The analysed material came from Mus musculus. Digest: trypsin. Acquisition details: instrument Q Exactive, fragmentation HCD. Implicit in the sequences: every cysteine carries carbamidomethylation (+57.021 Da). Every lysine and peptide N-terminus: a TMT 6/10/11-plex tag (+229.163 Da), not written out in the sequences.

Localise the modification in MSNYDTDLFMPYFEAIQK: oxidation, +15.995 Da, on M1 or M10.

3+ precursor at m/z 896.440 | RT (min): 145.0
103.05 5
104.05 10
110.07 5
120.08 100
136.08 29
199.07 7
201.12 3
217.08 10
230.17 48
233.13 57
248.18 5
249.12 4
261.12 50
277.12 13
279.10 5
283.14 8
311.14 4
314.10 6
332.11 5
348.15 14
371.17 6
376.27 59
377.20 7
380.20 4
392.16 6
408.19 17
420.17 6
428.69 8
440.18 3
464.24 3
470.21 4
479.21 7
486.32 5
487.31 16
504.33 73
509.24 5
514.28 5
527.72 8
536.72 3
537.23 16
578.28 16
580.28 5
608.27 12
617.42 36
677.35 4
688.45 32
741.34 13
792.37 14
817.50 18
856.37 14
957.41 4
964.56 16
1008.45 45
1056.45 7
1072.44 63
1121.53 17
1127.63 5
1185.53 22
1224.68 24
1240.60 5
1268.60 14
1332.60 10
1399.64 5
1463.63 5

The site is M1, and the peptide is written M[Oxidation]SNYDTDLFMPYFEAIQK. Evidence: b(3) at 578.28, b(7) at 1072.44 and b(8) at 1185.53. Fits M1. Does not fit M10.

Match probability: 99%
Identified fragments:
mz,ion
120.08,immonium F
504.33,y(2)
1072.44,b(7)
376.27,y(1)
233.13,internal PY-CO
261.12,internal PY
230.17,intact tag
1008.45,b(7)-CH4SO
617.42,y(3)
688.45,y(4)
136.08,immonium Y
1224.68,y(8)
1185.53,b(8)
817.50,y(5)
408.19,internal PYF
1121.53,b(8)-CH4SO
964.56,y(6)
578.28,b(3)
537.23,internal PYFE
487.31,y(2)-NH3
348.15,internal FEA
856.37,b(5)
1268.60,b(9)-CH4SO
792.37,b(5)-CH4SO
741.34,b(4)
277.12,internal FE
608.27,internal PYFEA
1332.60,b(9)
217.08,internal DT
104.05,immonium M
283.14,internal YF-CO
377.20,b(1)
199.07,internal DT-H2O
392.16,internal MPY
314.10,internal DTD-H2O
1127.63,y(7)
1399.64,b(10)-CH4SO
486.32,y(2)-H2O
279.10,internal YD
1463.63,b(10)
332.11,internal DTD
514.28,b(3)-CH4SO
311.14,internal YF
249.12,internal FE-CO
677.35,b(4)-CH4SO
957.41,b(6)
440.18,internal YFE
464.24,b(2)